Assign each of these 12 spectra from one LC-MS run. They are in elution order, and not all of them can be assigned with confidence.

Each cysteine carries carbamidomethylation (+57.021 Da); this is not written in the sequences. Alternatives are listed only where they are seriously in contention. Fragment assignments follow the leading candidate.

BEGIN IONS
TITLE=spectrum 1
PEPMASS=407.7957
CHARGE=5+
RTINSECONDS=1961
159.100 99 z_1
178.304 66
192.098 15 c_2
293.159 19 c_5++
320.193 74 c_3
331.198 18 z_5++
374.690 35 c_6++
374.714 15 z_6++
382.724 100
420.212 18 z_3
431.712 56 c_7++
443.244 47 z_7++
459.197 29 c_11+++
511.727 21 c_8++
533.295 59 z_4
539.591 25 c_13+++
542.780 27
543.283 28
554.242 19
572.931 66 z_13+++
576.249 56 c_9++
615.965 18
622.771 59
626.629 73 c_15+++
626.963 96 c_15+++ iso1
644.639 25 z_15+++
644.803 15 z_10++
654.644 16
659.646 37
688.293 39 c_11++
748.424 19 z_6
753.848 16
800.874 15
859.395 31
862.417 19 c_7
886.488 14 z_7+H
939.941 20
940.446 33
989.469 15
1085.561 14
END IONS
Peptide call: SSKQHYNCEHSKINFR (99%)
Bond coverage: 13 of 15; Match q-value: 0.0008

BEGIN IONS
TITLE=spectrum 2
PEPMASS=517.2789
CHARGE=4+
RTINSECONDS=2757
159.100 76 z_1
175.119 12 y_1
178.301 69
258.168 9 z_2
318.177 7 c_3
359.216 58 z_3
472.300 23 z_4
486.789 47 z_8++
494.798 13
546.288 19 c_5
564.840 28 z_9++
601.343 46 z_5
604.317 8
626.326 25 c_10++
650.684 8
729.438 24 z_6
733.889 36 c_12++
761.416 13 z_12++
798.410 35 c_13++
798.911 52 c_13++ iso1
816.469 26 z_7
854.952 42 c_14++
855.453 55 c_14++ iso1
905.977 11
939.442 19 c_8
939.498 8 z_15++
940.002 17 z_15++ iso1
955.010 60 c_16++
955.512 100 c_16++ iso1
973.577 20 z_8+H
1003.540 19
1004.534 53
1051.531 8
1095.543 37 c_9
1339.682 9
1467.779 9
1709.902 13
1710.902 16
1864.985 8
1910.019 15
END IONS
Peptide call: TAQEVETYRRSKEITVR (99%)
Bond coverage: 12 of 16; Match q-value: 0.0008

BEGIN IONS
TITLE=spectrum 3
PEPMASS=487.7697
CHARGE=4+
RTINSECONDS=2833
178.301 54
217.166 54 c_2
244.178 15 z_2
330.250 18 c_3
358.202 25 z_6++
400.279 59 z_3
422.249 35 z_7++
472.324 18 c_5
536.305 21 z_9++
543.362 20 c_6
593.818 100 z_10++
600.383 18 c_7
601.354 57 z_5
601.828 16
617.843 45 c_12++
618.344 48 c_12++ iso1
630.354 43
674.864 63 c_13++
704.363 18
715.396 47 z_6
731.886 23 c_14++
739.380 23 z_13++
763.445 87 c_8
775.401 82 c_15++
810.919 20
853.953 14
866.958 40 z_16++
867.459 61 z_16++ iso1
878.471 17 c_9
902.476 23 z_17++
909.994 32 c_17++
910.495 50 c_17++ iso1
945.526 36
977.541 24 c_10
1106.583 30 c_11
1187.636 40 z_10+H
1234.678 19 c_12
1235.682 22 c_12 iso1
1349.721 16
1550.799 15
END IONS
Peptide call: KALAAAGYDVEKNNSRIK (99%)
Bond coverage: 16 of 17; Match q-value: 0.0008

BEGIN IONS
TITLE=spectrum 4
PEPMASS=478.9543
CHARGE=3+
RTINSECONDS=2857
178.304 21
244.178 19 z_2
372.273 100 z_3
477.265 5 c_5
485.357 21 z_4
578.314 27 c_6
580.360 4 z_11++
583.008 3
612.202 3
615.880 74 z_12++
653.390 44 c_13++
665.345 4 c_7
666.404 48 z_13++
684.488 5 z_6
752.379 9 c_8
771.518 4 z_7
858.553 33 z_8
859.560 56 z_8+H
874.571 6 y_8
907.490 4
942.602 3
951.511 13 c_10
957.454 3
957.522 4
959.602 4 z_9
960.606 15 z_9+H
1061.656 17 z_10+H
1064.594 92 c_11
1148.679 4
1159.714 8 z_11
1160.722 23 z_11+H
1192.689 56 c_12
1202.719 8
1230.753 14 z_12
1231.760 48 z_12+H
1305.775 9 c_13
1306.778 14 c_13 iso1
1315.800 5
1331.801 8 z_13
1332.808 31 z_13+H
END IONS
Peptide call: STAVTTSSAKIKLK (99%)
Bond coverage: 11 of 13; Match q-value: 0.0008

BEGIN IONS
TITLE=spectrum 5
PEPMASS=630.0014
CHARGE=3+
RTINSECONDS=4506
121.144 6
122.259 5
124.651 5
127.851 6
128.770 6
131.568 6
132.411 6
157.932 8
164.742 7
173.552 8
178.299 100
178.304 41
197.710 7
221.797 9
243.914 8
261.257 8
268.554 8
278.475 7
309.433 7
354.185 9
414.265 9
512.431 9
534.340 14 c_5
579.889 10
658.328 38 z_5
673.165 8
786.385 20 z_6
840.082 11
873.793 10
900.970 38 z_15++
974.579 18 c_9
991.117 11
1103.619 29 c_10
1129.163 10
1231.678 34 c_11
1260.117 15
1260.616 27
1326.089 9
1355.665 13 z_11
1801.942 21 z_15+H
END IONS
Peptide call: AAFVKALQQEQEIEQR (90%)
Bond coverage: 5 of 15; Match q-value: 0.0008

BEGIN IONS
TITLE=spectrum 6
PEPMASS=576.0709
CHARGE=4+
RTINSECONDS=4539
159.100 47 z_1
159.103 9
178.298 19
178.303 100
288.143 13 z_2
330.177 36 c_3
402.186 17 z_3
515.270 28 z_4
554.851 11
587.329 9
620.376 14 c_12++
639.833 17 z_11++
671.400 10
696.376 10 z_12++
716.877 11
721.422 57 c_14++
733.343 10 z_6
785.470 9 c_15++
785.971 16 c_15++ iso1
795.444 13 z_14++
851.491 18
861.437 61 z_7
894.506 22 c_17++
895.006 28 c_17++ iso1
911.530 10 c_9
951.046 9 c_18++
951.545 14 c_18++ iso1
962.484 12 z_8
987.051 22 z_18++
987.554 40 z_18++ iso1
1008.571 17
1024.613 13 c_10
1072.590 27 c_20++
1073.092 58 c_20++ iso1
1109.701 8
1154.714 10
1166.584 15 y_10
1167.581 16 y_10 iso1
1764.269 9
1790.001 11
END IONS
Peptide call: [Acetyl]-AAQSAPKVVLKSTTKMSLNER (95%); else [Acetyl]-AAQSPAKVVLKSTTKMSLNER (5%)
Bond coverage: 12 of 20; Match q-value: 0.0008

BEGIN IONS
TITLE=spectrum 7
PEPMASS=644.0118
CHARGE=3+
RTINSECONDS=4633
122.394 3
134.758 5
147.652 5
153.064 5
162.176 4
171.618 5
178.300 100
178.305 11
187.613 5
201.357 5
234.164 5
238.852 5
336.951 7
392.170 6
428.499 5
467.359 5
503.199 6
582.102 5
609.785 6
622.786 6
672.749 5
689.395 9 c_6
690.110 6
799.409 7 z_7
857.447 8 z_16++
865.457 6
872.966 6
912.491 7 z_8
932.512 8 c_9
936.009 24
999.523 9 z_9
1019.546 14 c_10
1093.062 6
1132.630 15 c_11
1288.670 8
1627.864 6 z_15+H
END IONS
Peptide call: SISQQKSGVSITIDDPVR (90%)
Bond coverage: 5 of 17; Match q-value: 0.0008

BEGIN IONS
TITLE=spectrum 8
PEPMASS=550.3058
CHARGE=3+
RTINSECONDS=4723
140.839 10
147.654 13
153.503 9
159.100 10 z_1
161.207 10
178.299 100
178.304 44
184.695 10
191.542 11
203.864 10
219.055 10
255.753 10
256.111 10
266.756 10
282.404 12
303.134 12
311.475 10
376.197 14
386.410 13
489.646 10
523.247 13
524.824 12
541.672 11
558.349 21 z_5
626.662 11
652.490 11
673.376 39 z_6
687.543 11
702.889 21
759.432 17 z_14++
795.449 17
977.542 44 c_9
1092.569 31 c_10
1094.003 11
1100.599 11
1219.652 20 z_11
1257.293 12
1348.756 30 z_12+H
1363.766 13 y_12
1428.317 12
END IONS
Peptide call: DLGKFQVATDALKSR (90%)
Bond coverage: 5 of 14; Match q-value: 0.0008

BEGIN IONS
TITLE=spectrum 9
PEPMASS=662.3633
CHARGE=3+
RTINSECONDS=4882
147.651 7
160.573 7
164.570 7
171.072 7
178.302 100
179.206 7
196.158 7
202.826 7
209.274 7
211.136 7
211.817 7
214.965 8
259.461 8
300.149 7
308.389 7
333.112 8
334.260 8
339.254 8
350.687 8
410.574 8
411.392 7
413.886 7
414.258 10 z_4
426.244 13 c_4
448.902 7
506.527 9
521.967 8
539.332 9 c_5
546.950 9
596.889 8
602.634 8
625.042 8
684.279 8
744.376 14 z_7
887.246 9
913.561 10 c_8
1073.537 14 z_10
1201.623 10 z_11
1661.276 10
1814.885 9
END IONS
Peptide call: LASHIFVKEISQDSLAAR (90%)
Bond coverage: 6 of 17; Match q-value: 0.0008

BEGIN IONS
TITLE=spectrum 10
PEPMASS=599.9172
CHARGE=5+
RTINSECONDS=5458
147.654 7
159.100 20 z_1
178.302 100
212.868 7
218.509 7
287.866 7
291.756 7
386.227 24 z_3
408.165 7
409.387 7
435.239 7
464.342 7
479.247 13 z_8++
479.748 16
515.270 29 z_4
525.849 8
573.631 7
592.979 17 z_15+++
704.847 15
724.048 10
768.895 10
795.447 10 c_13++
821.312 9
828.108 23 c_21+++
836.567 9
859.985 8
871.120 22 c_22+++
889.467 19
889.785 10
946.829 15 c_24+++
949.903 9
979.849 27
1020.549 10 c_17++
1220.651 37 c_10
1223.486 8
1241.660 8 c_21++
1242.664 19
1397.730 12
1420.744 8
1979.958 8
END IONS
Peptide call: TIVQLENEIYQIKQQHGEANKENIR (90%)
Bond coverage: 6 of 24; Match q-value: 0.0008

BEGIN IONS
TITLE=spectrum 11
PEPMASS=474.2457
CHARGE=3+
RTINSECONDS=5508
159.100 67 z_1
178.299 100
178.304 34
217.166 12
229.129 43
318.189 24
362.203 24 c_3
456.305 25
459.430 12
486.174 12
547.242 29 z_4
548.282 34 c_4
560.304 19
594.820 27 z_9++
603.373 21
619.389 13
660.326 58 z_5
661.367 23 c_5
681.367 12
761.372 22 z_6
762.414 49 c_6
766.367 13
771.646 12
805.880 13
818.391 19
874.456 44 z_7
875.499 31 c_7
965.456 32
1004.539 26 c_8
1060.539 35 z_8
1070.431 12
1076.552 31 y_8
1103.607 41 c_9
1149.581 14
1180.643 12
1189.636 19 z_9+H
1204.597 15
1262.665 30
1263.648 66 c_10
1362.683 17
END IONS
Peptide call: DTKWLTLEVCR (99%)
Bond coverage: 9 of 10; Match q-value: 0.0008

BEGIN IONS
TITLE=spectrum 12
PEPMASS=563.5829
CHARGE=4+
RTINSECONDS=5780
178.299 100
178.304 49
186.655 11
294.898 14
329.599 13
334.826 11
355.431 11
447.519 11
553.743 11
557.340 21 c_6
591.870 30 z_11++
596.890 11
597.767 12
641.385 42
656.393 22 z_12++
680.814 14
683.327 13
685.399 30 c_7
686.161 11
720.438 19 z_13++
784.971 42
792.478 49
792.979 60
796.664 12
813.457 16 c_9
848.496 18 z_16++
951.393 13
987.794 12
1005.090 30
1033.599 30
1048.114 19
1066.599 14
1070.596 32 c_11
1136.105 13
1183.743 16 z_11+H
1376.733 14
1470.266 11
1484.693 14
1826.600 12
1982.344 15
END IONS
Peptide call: VAGAQIQGAKEVLASDLVVKVR (60%)

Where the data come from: The sample is from Homo sapiens. Cleaved with trypsin. MS/MS on Orbitrap Fusion Lumos, fragmentation by ETD.